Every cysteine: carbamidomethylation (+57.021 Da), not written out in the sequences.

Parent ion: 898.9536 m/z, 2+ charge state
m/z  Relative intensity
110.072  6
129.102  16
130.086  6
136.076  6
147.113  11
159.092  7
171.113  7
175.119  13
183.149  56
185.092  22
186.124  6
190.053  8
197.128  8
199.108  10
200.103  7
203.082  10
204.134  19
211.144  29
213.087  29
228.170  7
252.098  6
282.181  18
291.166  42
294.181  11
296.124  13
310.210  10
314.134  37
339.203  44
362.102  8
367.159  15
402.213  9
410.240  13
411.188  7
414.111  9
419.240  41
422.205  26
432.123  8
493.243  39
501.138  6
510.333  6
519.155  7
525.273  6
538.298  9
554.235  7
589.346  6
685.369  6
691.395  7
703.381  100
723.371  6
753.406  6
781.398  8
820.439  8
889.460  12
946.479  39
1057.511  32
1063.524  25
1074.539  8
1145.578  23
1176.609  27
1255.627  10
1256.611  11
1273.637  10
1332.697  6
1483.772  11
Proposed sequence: DPTPIQAQGWPIAMSGK, probability 99%
PTMs: none
Elemental formula: C80H125N21O24S
Monoisotopic mass: 1795.8927 Da
Precursor mass error: -0.0 ppm
Explained intensity: 71%
Bond coverage: 14 of 16
Stretches of unproven order: D1-P2, P11-I12
Interpreted peaks: y1 (147.11), y2 (204.13), y3 (291.17), y4 (422.21), y5 (493.24), y7 (703.38), y8 (889.46), y9 (946.48), y10 (1074.54), y11 (1145.58), y12 (1273.64), y14 (1483.77), b2 (213.09), b3 (314.13), b4 (411.19), b7 (723.37), y1-H2O (129.10), y1-NH3 (130.09), y2-H2O (186.12), y7-H2O (685.37), y10-NH3 (1057.51), y12-H2O (1255.63), y12-NH3 (1256.61), b3-H2O (296.12), a2 (185.09), internal PT-CO (171.11), internal PI-CO (183.15), internal PT (199.11), internal QA (200.10), internal PI (211.14), internal PIA (282.18), internal PIQ (339.20), internal PIQA (410.24), internal PIQAQ (538.30), W immonium (159.09)

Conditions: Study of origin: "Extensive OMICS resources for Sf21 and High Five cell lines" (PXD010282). The study's record names Spodoptera frugiperda and Trichoplusia ni. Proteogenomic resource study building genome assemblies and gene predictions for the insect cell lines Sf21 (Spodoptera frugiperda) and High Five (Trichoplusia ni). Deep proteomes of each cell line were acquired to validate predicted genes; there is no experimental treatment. Sample conditions: strain: Sf21; material: cells; extract: tryptic peptides, high pH reversed-phase prefractionated; method: MaxQuant Andromeda peak list, HCD FTMS. The protease here was trypsin. These are deconvoluted peaks, so an ion of higher charge, the precursor included, can appear at its 1+ m/z.